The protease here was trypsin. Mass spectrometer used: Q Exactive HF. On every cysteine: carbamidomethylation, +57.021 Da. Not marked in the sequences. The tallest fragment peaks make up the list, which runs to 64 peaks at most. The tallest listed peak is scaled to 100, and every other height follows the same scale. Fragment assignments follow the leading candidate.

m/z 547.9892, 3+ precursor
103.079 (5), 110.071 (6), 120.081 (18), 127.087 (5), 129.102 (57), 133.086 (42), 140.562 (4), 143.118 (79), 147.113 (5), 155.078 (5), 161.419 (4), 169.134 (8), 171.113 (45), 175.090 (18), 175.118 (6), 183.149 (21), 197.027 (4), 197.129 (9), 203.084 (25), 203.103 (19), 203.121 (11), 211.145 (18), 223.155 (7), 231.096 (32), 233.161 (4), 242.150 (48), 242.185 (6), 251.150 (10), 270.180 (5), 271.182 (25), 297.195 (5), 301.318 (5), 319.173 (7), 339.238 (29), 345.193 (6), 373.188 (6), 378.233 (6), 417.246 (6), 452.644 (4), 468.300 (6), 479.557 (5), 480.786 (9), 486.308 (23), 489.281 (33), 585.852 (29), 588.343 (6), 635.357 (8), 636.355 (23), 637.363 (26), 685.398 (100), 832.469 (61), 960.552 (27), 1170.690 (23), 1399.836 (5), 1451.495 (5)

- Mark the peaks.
  175.12 is y1, 319.17 is y3, 489.28 is y5, 588.34 is y6, 685.40 is y7, 832.47 is y8, 960.55 is y9, 480.79 is y9 2+, 1170.69 is y11, 585.85 is y11 2+, 171.11 is b2, 242.15 is b3, 373.19 is b4, 143.12 is a2, 345.19 is a4, 169.13 is internal VP-CO, 175.09 is internal AM-CO, 183.15 is internal PL-CO, 197.13 is internal VP, 203.08 is internal AM, 211.15 is internal PL, 242.19 is internal LK, 270.18 is internal VGL, 339.24 is internal PLK, 486.31 is internal PLKF, 120.08 is F immonium

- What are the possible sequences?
  GLAMVPLKFPVGLGSR (prob. 99%)

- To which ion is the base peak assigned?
  At m/z 685.398: y7, corresponding to the last 7 residues (PVGLGSR), charge 1+.

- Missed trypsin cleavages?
  The number of missed sites is 1: after K8.